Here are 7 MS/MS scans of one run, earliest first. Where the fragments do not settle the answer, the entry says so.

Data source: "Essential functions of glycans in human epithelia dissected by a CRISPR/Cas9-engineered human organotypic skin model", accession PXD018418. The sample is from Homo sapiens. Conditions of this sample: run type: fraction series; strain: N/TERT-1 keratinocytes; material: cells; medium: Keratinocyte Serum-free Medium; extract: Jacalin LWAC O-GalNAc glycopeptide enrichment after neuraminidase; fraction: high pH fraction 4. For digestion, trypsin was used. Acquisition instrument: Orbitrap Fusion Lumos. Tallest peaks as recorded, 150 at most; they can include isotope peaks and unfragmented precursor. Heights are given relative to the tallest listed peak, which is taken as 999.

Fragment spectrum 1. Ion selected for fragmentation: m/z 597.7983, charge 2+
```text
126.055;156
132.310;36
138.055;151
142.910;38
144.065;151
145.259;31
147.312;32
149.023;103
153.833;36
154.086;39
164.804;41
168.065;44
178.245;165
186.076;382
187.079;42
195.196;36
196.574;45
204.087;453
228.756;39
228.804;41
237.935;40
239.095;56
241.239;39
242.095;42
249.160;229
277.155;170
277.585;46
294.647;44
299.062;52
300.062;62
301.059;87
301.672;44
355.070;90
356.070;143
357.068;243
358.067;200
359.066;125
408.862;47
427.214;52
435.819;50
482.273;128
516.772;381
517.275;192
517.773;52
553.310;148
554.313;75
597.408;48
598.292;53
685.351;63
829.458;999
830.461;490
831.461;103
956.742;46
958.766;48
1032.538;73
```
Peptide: unidentified

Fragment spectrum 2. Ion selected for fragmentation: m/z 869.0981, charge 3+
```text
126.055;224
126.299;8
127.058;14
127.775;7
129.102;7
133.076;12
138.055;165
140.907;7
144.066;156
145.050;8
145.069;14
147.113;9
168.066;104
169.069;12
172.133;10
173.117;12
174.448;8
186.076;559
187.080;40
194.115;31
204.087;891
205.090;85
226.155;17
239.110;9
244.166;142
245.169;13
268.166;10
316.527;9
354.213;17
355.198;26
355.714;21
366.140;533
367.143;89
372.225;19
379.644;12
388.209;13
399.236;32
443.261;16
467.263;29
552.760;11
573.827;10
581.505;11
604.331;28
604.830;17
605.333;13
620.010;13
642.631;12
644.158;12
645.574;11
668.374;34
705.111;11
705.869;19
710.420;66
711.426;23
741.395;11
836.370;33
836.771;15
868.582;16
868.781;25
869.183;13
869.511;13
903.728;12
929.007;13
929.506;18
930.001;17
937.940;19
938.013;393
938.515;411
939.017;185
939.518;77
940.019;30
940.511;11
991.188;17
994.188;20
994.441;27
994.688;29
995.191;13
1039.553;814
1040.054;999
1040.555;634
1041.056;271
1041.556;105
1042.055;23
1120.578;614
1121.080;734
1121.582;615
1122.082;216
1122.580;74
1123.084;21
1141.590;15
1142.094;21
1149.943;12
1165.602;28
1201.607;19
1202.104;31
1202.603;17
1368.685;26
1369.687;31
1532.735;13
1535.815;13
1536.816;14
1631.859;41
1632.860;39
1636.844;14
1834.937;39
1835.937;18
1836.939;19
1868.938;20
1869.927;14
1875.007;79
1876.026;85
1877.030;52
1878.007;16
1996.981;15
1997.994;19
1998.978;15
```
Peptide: RLEPTAPPTMAPGLAQPK, carrying O-linked sugar of composition HexNAc2Hex2 (+730.264 Da) at an undetermined site
Assignment confidence: fairly high
Fragment assignments:
129.102,y1-H2O
138.055,HexNAc fragment oxonium
144.066,HexNAc fragment oxonium
145.069,HexNAc fragment oxonium isotope
147.113,y1
168.066,HexNAc-2H2O oxonium
169.069,HexNAc-2H2O oxonium isotope
186.076,HexNAc-H2O oxonium
187.080,HexNAc-H2O oxonium isotope
204.087,HexNAc oxonium
205.090,HexNAc oxonium isotope
226.155,y2-H2O
244.166,y2
245.169,y2 isotope
268.166,internal PGL
354.213,y3-H2O
355.198,y3-NH3
355.714,y7++
366.140,HexHexNAc oxonium
367.143,HexHexNAc oxonium isotope
372.225,y3
399.236,b3
443.261,y4
467.263,internal PGLAQ
604.331,y12++
604.830,y12++ isotope
605.333,y12++ 2nd isotope
668.374,b6
710.420,y7
711.426,y7 isotope
938.013,Y0++
938.515,Y0++ isotope
939.017,Y0++ 2nd isotope
939.518,Y0++ 3rd isotope
1039.553,Y1++
1040.054,Y1++ isotope
1040.555,Y1++ 2nd isotope
1041.056,Y1++ 3rd isotope
1165.602,b11
1631.859,b16
1632.860,b16 isotope
1875.007,Y0

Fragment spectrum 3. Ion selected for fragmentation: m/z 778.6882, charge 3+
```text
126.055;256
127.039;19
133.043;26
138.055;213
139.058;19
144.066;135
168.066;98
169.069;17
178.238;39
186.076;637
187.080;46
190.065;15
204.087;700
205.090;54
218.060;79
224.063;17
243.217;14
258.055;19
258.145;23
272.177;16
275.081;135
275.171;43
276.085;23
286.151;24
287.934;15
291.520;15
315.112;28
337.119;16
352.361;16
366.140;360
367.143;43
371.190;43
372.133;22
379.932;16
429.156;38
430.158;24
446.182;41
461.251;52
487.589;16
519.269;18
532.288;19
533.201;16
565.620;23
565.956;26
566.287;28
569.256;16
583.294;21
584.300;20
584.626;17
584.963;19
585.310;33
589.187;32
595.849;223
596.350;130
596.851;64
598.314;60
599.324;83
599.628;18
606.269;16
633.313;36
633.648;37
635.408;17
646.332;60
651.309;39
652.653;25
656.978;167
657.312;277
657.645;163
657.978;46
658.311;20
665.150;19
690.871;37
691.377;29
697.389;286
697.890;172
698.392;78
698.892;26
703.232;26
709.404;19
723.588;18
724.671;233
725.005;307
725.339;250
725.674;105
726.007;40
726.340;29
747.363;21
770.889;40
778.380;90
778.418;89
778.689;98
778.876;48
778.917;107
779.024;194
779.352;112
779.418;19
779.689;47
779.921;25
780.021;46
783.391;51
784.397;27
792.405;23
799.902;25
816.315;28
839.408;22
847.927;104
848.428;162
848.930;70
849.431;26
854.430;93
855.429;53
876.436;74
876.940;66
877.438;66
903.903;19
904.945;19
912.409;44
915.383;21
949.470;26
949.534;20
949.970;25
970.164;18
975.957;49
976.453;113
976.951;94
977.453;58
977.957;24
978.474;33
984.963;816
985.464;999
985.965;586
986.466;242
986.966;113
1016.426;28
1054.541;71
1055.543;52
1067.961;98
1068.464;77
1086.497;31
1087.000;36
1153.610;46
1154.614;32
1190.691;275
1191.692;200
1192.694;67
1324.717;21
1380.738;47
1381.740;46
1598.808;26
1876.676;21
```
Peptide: C[+57.0215]GGPGC[+57.0215]GGLVT[+365.1322]VAHNAWQK
Assignment confidence: fairly high
Molecular formula: C97H152N28O35S2
Share of listed intensity explained: 69%
Organism: Homo sapiens
Order not fixed by the main ion series: Q18-K19
Fragment assignments:
133.043,a1
138.055,HexNAc fragment oxonium
139.058,HexNAc fragment oxonium isotope
144.066,HexNAc fragment oxonium
168.066,HexNAc-2H2O oxonium
169.069,HexNAc-2H2O oxonium isotope
186.076,HexNAc-H2O oxonium
187.080,HexNAc-H2O oxonium isotope
190.065,a2
204.087,HexNAc oxonium
205.090,HexNAc oxonium isotope
218.060,b2
258.145,y2-NH3
275.081,b3
275.171,y2
276.085,b3 isotope
315.112,internal PGC[+57.0215]
366.140,HexHexNAc oxonium
367.143,HexHexNAc oxonium isotope
372.133,b4
429.156,b5
461.251,y3
532.288,y4
565.620,y16+++
565.956,y16+++ isotope
566.287,y16+++ 2nd isotope
584.626,y17+++
584.963,y17+++ isotope
589.187,b6
646.332,y5
656.978,Y0+++
657.312,Y0+++ isotope
657.645,Y0+++ 2nd isotope
657.978,Y0+++ 3rd isotope
690.871,y13++
691.377,y13++ isotope
703.232,b8
724.671,Y1+++
725.005,Y1+++ isotope
725.339,Y1+++ 2nd isotope
725.674,Y1+++ 3rd isotope
770.889,y14++
778.689,precursor+++
779.024,precursor+++ isotope
779.352,precursor+++ 2nd isotope
779.689,precursor+++ 3rd isotope
783.391,y6
784.397,y6 isotope
816.315,b9
839.408,y16-NH3++
847.927,y16++
848.428,y16++ isotope
848.930,y16++ 2nd isotope
849.431,y16++ 3rd isotope
854.430,y7
855.429,y7 isotope
876.436,y17++
876.940,y17++ isotope
877.438,y17++ 2nd isotope
904.945,y18++
915.383,b10
984.963,Y0++
985.464,Y0++ isotope
985.965,Y0++ 2nd isotope
986.466,Y0++ 3rd isotope
1016.426,b11
1054.541,y9
1055.543,y9 isotope
1086.497,Y1++
1087.000,Y1++ isotope
1153.610,y10
1154.614,y10 isotope
1380.738,y13
1381.740,y13 isotope

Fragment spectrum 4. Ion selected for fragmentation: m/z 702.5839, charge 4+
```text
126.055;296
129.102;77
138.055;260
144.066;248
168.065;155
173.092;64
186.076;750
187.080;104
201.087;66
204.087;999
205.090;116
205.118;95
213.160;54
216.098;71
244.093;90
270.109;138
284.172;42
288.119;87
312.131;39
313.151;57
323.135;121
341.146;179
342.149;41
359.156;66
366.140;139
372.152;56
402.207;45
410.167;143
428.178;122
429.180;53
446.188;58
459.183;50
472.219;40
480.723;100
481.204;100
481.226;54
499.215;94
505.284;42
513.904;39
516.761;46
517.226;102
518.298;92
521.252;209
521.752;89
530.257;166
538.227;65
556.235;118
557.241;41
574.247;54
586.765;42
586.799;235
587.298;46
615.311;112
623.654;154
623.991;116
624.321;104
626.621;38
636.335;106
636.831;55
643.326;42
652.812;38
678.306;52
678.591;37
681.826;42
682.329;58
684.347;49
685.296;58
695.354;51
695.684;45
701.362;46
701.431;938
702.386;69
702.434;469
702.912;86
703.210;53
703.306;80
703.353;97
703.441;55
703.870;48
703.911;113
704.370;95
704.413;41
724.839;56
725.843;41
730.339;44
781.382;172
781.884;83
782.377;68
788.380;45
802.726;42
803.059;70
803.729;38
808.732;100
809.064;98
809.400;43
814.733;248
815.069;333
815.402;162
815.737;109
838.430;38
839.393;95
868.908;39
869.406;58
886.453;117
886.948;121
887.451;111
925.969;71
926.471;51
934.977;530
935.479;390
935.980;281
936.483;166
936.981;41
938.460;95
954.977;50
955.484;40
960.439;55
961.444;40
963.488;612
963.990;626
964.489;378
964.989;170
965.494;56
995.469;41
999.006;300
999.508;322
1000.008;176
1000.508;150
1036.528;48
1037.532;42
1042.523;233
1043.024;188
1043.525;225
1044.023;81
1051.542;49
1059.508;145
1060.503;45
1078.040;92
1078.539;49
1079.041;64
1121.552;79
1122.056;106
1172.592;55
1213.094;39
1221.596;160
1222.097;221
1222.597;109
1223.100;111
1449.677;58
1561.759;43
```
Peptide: EASASAGPPILSGTC[+57.0215]LTVDGHHHK with O-linked sugar of composition HexNAc1Hex1 (+365.132 Da); the site is not settled
Assignment confidence: fairly high
Fragment assignments:
129.102,y1-H2O
138.055,HexNAc fragment oxonium
144.066,HexNAc fragment oxonium
168.065,HexNAc-2H2O oxonium
173.092,a2
186.076,HexNAc-H2O oxonium
187.080,HexNAc-H2O oxonium isotope
201.087,b2
204.087,HexNAc oxonium
205.090,HexNAc oxonium isotope
216.098,internal SAG
270.109,b3-H2O
284.172,y2
288.119,b3
313.151,internal SAGP
341.146,b4-H2O
342.149,b4-H2O isotope
359.156,b4
366.140,HexHexNAc oxonium
428.178,b5-H2O
429.180,b5-H2O isotope
446.188,b5
499.215,b6-H2O
517.226,b6
521.252,y14+++
556.235,b7-H2O
557.241,b7-H2O isotope
574.247,b7
615.311,y5
623.654,y17+++
623.991,y17+++ isotope
624.321,y17+++ 2nd isotope
652.812,y11++
695.354,y20+++
695.684,y20+++ isotope
724.839,y13++
730.339,y6
781.382,y14++
781.884,y14++ isotope
814.733,Y0+++
815.069,Y0+++ isotope
815.402,Y0+++ 2nd isotope
815.737,Y0+++ 3rd isotope
886.453,y16++
886.948,y16++ isotope
887.451,y16++ 2nd isotope
925.969,y17-H2O++
926.471,y17-H2O++ isotope
934.977,y17++
935.479,y17++ isotope
935.980,y17++ 2nd isotope
936.483,y17++ 3rd isotope
954.977,y18-NH3++
955.484,y18-NH3++ isotope
963.488,y18++
963.990,y18++ isotope
964.489,y18++ 2nd isotope
964.989,y18++ 3rd isotope
999.006,y19++
999.508,y19++ isotope
1000.008,y19++ 2nd isotope
1000.508,y19++ 3rd isotope
1042.523,y20++
1043.024,y20++ isotope
1043.525,y20++ 2nd isotope
1044.023,y20++ 3rd isotope
1078.040,y21++
1078.539,y21++ isotope
1079.041,y21++ 2nd isotope
1121.552,y22++
1122.056,y22++ isotope
1561.759,y14

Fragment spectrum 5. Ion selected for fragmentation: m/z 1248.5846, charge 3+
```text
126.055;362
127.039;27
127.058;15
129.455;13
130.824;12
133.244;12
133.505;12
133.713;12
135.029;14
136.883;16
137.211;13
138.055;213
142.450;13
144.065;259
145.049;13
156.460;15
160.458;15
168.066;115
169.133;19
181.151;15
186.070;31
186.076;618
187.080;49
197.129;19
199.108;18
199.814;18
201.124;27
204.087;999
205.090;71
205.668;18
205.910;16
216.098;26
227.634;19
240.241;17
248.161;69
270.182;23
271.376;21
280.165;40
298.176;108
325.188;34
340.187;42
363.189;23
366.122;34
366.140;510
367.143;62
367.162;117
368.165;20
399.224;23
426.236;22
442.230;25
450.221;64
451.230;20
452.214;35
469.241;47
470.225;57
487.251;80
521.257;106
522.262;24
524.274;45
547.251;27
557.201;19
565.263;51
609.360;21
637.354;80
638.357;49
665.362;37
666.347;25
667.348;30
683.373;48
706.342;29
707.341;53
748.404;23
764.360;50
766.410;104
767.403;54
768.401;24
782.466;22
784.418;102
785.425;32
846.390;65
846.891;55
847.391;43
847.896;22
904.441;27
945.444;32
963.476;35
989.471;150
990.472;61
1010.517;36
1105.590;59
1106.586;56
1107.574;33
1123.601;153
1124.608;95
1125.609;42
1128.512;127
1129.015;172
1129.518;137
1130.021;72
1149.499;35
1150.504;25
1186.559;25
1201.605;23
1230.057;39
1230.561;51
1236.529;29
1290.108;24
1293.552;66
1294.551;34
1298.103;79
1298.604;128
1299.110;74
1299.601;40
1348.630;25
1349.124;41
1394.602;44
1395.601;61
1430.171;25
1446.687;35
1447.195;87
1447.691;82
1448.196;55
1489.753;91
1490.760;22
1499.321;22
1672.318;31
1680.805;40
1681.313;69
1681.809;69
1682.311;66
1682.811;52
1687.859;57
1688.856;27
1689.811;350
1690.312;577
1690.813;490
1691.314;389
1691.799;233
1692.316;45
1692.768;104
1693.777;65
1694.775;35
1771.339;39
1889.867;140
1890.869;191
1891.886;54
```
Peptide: QSLGTPVTPELPGPDPTPSLTGSC[+57.0215]PQGWASDTK with O-linked sugar of composition HexNAc1Hex1 (+365.132 Da) (unlocalised)
Assignment confidence: fairly high
Fragment assignments:
138.055,HexNAc fragment oxonium
144.065,HexNAc fragment oxonium
168.066,HexNAc-2H2O oxonium
169.133,internal PV-CO
186.076,HexNAc-H2O oxonium
187.080,HexNAc-H2O oxonium isotope
197.129,internal PV
199.108,internal TP
201.124,internal SL
204.087,HexNAc oxonium
205.090,HexNAc oxonium isotope
216.098,b2
248.161,y2
280.165,internal TPV-H2O
298.176,internal TPV
340.187,internal PEL
363.189,y3
366.140,HexHexNAc oxonium
367.143,HexHexNAc oxonium isotope
367.162,internal PGPD
368.165,internal PGPD isotope
399.224,internal TPVT
450.221,y4
469.241,b5-H2O
470.225,b5-NH3
487.251,b5
521.257,y5
522.262,y5 isotope
524.274,internal PVTPE
565.263,internal PGPDPT
637.354,internal PVTPEL
638.357,internal PVTPEL isotope
665.362,b7-H2O
666.347,b7-NH3
683.373,b7
707.341,y6
764.360,y7
766.410,b8-H2O
767.403,b8-NH3
768.401,b8-NH3 isotope
784.418,b8
785.425,b8 isotope
846.390,y16++
846.891,y16++ isotope
847.391,y16++ 2nd isotope
847.896,y16++ 3rd isotope
945.444,y18++
989.471,y9
990.472,y9 isotope
1010.517,b10
1105.590,b11-H2O
1106.586,b11-H2O isotope
1123.601,b11
1124.608,b11 isotope
1125.609,b11 2nd isotope
1128.512,y22++
1129.015,y22++ isotope
1129.518,y22++ 2nd isotope
1130.021,y22++ 3rd isotope
1149.499,y10
1150.504,y10 isotope
1236.529,y11
1293.552,y12
1294.551,y12 isotope
1298.103,y25++
1298.604,y25++ isotope
1299.110,y25++ 2nd isotope
1348.630,y26++
1349.124,y26++ isotope
1394.602,y13
1395.601,y13 isotope
1446.687,y28++
1447.195,y28++ isotope
1447.691,y28++ 2nd isotope
1448.196,y28++ 3rd isotope
1489.753,b15
1490.760,b15 isotope
1687.859,b17
1688.856,b17 isotope
1689.811,Y0++
1690.312,Y0++ isotope
1690.813,Y0++ 2nd isotope
1691.314,Y0++ 3rd isotope
1889.867,y18
1890.869,y18 isotope
1891.886,y18 2nd isotope

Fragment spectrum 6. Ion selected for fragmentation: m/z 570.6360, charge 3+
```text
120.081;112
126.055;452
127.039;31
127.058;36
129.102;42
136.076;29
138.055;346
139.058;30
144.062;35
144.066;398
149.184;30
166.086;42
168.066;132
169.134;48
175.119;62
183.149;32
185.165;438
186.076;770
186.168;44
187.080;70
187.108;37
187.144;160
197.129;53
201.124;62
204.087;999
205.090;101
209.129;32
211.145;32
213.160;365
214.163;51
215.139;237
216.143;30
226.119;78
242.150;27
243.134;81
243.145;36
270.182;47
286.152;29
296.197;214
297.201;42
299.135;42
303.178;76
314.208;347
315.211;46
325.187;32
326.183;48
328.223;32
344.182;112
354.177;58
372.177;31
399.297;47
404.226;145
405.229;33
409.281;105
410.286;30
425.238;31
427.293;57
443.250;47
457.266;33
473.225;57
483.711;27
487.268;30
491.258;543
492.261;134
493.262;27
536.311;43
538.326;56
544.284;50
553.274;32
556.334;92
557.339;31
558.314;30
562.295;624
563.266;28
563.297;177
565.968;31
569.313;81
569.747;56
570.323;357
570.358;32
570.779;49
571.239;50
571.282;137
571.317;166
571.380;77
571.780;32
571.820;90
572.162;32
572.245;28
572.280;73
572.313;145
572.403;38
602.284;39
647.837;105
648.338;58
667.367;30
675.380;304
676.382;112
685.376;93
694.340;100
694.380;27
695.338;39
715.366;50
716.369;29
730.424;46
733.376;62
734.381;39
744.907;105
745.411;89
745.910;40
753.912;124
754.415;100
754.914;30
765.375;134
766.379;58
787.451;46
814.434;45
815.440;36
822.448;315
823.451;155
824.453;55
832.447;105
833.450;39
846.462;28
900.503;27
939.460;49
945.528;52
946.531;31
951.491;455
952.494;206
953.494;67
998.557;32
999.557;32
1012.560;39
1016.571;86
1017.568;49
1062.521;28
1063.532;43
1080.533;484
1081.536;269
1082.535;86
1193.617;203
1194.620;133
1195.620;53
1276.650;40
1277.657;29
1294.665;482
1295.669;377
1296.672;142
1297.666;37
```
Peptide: LVTLEEFLASTQR plus O-linked sugar of composition HexNAc1 (+203.079 Da), site not determined
Assignment confidence: fairly high
Fragment assignments:
120.081,immonium F
138.055,HexNAc fragment oxonium
139.058,HexNAc fragment oxonium isotope
144.066,HexNAc fragment oxonium
168.066,HexNAc-2H2O oxonium
175.119,y1
185.165,a2
186.076,HexNAc-H2O oxonium
186.168,a2 isotope
187.080,HexNAc-H2O oxonium isotope
187.144,internal TL-CO
197.129,internal TL-H2O
201.124,internal VT
204.087,HexNAc oxonium
205.090,HexNAc oxonium isotope
213.160,b2
214.163,b2 isotope
215.139,internal TL
216.143,internal TL isotope
243.134,internal LE
286.152,y2-NH3
296.197,b3-H2O
297.201,b3-H2O isotope
303.178,y2
314.208,b3
315.211,b3 isotope
344.182,internal TLE
372.177,internal LEE
399.297,a4
404.226,y3
405.229,y3 isotope
409.281,b4-H2O
410.286,b4-H2O isotope
427.293,b4
443.250,internal VTLE
473.225,internal TLEE
491.258,y4
492.261,y4 isotope
493.262,y4 2nd isotope
538.326,b5-H2O
544.284,y5-H2O
556.334,b5
557.339,b5 isotope
562.295,y5
563.297,y5 isotope
647.837,y11++
648.338,y11++ isotope
667.367,b6-H2O
675.380,y6
676.382,y6 isotope
685.376,b6
753.912,Y0++
754.415,Y0++ isotope
754.914,Y0++ 2nd isotope
814.434,b7-H2O
815.440,b7-H2O isotope
822.448,y7
823.451,y7 isotope
824.453,y7 2nd isotope
832.447,b7
833.450,b7 isotope
945.528,b8
946.531,b8 isotope
951.491,y8
952.494,y8 isotope
953.494,y8 2nd isotope
998.557,b9-H2O
999.557,b9-H2O isotope
1016.571,b9
1017.568,b9 isotope
1062.521,y9-H2O
1080.533,y9
1081.536,y9 isotope
1082.535,y9 2nd isotope
1193.617,y10
1194.620,y10 isotope
1195.620,y10 2nd isotope
1276.650,y11-H2O
1277.657,y11-H2O isotope
1294.665,y11
1295.669,y11 isotope
1296.672,y11 2nd isotope
1297.666,y11 3rd isotope

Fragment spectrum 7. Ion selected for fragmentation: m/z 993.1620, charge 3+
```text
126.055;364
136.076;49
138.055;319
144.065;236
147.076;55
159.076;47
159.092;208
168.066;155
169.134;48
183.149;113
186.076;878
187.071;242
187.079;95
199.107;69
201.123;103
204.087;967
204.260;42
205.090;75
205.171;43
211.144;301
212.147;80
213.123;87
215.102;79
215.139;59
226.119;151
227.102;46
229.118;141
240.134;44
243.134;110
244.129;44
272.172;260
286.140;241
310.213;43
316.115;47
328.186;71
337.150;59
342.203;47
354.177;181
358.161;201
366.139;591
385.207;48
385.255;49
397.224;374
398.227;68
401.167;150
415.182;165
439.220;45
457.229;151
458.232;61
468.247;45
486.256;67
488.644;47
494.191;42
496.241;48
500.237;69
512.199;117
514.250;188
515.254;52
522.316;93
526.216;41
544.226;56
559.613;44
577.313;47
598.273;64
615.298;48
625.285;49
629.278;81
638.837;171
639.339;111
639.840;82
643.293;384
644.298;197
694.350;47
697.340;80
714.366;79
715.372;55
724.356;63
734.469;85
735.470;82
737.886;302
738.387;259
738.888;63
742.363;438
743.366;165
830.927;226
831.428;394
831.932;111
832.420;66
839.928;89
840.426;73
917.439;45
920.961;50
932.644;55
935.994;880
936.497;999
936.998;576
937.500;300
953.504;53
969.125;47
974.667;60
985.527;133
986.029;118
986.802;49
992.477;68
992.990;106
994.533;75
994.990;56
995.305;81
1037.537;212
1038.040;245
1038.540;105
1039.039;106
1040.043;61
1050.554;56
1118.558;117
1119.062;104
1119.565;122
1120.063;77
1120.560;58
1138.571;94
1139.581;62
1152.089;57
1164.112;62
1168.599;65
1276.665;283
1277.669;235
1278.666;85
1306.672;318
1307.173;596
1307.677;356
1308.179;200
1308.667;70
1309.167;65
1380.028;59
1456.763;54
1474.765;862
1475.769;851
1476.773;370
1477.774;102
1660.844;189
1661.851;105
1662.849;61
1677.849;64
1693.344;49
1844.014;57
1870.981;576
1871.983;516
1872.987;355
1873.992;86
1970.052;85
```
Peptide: GEVDLEVPLWPTPSENDIVHLPR with O-linked sugar of composition HexNAc1Hex1 (+365.132 Da) (unlocalised)
Assignment confidence: fairly high
Fragment assignments:
138.055,HexNAc fragment oxonium
144.065,HexNAc fragment oxonium
159.076,a2
159.092,immonium W
168.066,HexNAc-2H2O oxonium
183.149,internal PL-CO
186.076,HexNAc-H2O oxonium
187.071,b2
187.079,HexNAc-H2O oxonium isotope
199.107,internal PT
201.123,internal EV-CO
204.087,HexNAc oxonium
205.090,HexNAc oxonium isotope
211.144,internal PL
212.147,internal PL isotope
215.102,internal VD
215.139,internal LE-CO
229.118,internal EV
243.134,internal LE
272.172,y2
286.140,b3
310.213,internal VPL
328.186,internal VDL
342.203,internal LEV
358.161,internal DLE
366.139,HexHexNAc oxonium
385.255,y3
397.224,internal PLW
398.227,internal PLW isotope
401.167,b4
415.182,internal TPSE
457.229,internal EVDL
458.232,internal EVDL isotope
486.256,a5
496.241,b5-H2O
514.250,b5
515.254,b5 isotope
522.316,y4
615.298,a6
625.285,b6-H2O
638.837,y11++
639.339,y11++ isotope
639.840,y11++ 2nd isotope
643.293,b6
644.298,b6 isotope
714.366,a7
715.372,a7 isotope
724.356,b7-H2O
734.469,y6
735.470,y6 isotope
737.886,y13++
738.387,y13++ isotope
738.888,y13++ 2nd isotope
742.363,b7
743.366,b7 isotope
830.927,y14++
831.428,y14++ isotope
831.932,y14++ 2nd isotope
935.994,y16++
936.497,y16++ isotope
936.998,y16++ 2nd isotope
937.500,y16++ 3rd isotope
985.527,y17++
986.029,y17++ isotope
1138.571,b10
1139.581,b10 isotope
1164.112,y20++
1276.665,y11
1277.669,y11 isotope
1278.666,y11 2nd isotope
1306.672,Y0++
1307.173,Y0++ isotope
1307.677,Y0++ 2nd isotope
1308.179,Y0++ 3rd isotope
1456.763,y13-H2O
1474.765,y13
1475.769,y13 isotope
1476.773,y13 2nd isotope
1477.774,y13 3rd isotope
1660.844,y14
1661.851,y14 isotope
1662.849,y14 2nd isotope
1870.981,y16
1871.983,y16 isotope
1872.987,y16 2nd isotope
1873.992,y16 3rd isotope
1970.052,y17